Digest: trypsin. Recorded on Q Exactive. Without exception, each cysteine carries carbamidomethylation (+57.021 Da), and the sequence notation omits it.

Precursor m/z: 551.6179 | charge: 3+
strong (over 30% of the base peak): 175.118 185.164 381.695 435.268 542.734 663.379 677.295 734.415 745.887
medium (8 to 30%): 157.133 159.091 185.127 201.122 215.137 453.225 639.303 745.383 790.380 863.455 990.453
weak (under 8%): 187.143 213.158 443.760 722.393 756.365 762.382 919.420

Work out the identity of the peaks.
[(157.13, "int AI-CO"), (175.12, "y1"), (185.13, "int AI"), (435.27, "y3"), (663.38, "y5"), (677.30, "b6"), (734.42, "y6"), (745.38, "y13++"), (745.89, "y13++ 13C"), (762.38, "a7"), (790.38, "b7"), (863.46, "y7"), (919.42, "b8"), (990.45, "b9")]

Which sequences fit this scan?
YGGRENLEAIDFLR (prob. 99%)

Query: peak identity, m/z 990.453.
The signal at m/z 990.453 is annotated b9: the first 9 residues (YGGRENLEA), charge 1+.

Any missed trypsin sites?
Missed sites: 1, after R4.